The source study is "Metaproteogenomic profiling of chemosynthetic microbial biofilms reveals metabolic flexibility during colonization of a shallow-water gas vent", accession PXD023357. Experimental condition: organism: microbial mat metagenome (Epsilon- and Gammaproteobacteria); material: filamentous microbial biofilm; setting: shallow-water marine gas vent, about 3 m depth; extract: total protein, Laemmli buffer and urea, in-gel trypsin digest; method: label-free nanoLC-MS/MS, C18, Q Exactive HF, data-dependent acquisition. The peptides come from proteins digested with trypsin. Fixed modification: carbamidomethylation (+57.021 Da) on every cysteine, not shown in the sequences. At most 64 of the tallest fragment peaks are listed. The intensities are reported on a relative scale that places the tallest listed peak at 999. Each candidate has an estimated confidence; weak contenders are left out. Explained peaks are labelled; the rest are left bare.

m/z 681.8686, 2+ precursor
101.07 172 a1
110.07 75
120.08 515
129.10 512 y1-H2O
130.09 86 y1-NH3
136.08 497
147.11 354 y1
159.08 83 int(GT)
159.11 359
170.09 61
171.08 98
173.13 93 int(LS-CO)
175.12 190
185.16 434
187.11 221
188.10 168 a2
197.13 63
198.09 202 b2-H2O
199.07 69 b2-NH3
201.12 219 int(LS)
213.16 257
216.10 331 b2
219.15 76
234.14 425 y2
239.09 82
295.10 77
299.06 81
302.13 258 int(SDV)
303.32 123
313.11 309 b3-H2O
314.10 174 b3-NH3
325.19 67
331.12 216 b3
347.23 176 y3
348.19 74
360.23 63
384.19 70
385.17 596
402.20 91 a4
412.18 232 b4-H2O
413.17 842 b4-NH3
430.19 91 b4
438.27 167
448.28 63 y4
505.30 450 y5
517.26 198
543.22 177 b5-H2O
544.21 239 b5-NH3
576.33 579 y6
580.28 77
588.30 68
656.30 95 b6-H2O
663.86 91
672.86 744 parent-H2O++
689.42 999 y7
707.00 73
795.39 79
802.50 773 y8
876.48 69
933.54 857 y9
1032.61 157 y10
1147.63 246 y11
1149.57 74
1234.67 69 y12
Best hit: QSDVMILAGTLSK
ID confidence: 0.99
Not ruled out: none found
Mods: none; Theoretical neutral mass: 1361.7225 Da; Mass error: +0.1 ppm; Cleavages seen: 12 of 12; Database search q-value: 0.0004; Measured neutral mass: 1361.723 Da; Residues the ladder does not order: none